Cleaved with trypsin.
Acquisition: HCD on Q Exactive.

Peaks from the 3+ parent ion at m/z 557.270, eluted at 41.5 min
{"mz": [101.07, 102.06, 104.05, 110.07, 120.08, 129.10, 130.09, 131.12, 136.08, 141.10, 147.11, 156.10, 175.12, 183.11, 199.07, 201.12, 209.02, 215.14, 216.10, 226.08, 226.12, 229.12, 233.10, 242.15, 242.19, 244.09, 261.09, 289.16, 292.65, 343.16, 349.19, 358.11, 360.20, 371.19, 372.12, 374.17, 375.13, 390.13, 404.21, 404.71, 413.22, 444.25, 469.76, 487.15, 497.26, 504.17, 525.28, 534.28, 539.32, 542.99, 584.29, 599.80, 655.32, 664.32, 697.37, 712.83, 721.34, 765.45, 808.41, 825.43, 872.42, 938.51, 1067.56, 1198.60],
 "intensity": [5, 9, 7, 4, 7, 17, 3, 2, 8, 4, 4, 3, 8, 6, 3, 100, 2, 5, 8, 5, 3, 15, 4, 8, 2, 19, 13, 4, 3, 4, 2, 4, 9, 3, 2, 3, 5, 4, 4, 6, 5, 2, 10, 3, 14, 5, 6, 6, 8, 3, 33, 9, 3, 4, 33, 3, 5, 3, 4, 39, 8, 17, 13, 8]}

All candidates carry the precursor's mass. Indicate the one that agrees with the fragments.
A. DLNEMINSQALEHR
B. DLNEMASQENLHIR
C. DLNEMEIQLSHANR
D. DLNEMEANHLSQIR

C, that is, DLNEMEIQLSHANR. Compare the matched b and y ions: 9 for A, 9 for B, 20 for C and 11 for D.

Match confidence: near certain
Interpreted peaks:
201.12: a2
825.43: y7
584.29: y5
697.37: y6
244.09: internal NE
938.51: y8
229.12: b2
497.26: y4
1067.56: y9
261.09: internal EM
469.76: y8(2+)
599.80: y10(2+)
360.20: y3
102.06: immonium E
216.10: internal NE-CO
1198.60: y10
175.12: y1
242.15: internal IQ
104.05: immonium M
404.71: y7-NH3(2+)
534.28: y9(2+)
525.28: y9-H2O(2+)
226.08: internal NE-H2O
504.17: internal NEME
375.13: internal NEM
413.22: y7(2+)
101.07: immonium Q
721.34: y12(2+)
404.21: y7-H2O(2+)
110.07: immonium H
343.16: b3
808.41: y7-NH3
233.10: internal EM-CO
664.32: y11(2+)
289.16: y2
390.13: internal EME
655.32: y11-H2O(2+)
292.65: y5(2+)
374.17: internal MEI
371.19: internal EIQ
712.83: y12-NH3(2+)
372.12: internal EME-H2O
349.19: y6(2+)